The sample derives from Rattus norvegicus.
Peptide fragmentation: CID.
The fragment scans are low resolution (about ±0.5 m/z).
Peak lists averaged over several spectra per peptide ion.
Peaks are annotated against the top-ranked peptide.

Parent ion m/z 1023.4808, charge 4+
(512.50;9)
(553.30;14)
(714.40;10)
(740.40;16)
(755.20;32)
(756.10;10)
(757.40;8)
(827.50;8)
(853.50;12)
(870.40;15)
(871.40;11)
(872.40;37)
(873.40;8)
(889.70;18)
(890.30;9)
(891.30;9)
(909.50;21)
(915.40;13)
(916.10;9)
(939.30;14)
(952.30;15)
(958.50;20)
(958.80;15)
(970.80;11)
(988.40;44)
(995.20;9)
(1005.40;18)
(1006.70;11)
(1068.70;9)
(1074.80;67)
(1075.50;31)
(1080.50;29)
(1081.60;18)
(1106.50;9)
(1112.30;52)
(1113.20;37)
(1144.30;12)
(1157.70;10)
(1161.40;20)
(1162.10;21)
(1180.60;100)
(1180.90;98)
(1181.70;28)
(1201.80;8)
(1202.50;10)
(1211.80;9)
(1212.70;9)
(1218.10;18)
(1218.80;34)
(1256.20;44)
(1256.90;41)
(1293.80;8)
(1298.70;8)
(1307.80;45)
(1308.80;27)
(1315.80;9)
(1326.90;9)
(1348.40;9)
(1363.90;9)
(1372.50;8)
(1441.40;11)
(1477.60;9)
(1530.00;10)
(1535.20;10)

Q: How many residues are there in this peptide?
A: The peptide has 37 residues.

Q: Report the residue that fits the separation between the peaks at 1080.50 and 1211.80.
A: gap=131.30; residue=methionine (M); residue mass=131.04

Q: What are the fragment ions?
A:
y(6) 714.40
y(7) +I 827.50
y(10) +GPV 1080.50
y(11) +M 1211.80
y(14)^2 +SPL 755.20
y(17)^2 +GPD 889.70
y(18)^2 +V 939.30
y(22)^2 1144.30
y(25)^2 +PDD 1307.80
y(25)^3 872.40
y(26)^2 +E 1372.50
y(26)^3 915.40
y(28)^2 +WE 1530.00
y(29)^3 +Y 1074.80
y(30)^3 +L 1112.30
y(31)^3 +F 1161.40
y(32)^3 +G 1180.60
y(33)^3 +L 1218.10
y(34)^3 +N 1256.20
y(35)^3 +I 1293.80
b(5) 553.30
b(7) +GF 757.40
b(8) +L 870.40
b(12) 1477.60
b(20)^2 1157.70
b(36)^3 1315.80
y(25)-H2O^2 1298.70
b(7)-NH3 740.40
b(8)-NH3 853.50
b(10)-NH3 1202.50
y(9)^2 or y(4) 512.50
y(10) isotope 1081.60

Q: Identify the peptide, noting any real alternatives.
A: DPINLGFLYWEEPDDTGHDVGPDSPLMGPVISDIDHK
Conf.: 99%